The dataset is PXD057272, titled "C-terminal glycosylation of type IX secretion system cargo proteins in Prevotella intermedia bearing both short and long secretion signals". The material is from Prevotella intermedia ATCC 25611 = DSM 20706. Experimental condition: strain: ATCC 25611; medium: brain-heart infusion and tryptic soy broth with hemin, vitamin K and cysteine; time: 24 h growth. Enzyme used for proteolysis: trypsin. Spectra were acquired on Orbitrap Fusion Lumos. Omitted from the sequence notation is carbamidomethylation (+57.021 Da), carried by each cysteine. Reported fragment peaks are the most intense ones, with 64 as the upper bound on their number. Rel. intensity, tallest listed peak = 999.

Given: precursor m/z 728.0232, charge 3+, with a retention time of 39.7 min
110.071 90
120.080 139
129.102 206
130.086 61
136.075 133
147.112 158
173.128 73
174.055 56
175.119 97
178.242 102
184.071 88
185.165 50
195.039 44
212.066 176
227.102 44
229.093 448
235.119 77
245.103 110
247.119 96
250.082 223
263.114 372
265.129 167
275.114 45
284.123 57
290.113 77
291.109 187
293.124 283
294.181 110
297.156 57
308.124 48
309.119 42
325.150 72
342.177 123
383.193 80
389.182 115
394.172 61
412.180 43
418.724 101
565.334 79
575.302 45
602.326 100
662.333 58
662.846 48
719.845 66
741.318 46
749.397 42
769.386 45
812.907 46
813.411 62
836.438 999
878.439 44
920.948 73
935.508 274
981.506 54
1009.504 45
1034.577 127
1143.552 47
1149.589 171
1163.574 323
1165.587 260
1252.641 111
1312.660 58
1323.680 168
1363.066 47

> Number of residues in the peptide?
The peptide has 19 residues.

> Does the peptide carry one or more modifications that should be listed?
Yes, report dioxidation on W10.

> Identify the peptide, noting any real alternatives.
NNLSESDVAW[Dioxidation]VVPHEANLR (90%)

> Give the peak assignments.
110.071 is imm(H), 175.119 is y1, 212.066 is b2-NH3, 229.093 is b2, 325.150 is b3-NH3, 342.177 is b3, 389.182 is int VAW[Dioxidation], 412.180 is b4-NH3, 418.724 is y7²⁺, 602.326 is y5, 769.386 is y13²⁺, 812.907 is y14²⁺, 813.411 is y14²⁺+i, 836.438 is y7, 920.948 is y16²⁺, 935.508 is y8, 1034.577 is y9, 1252.641 is y10, 1323.680 is y11

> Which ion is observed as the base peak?
The signal at m/z 836.438 is annotated y7: the last 7 residues (PHEANLR), charge 1+.

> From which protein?
Beta-ketoacyl-[acyl-carrier-protein] synthase III (fabH, A0A2A6EH02), residues 244 to 262.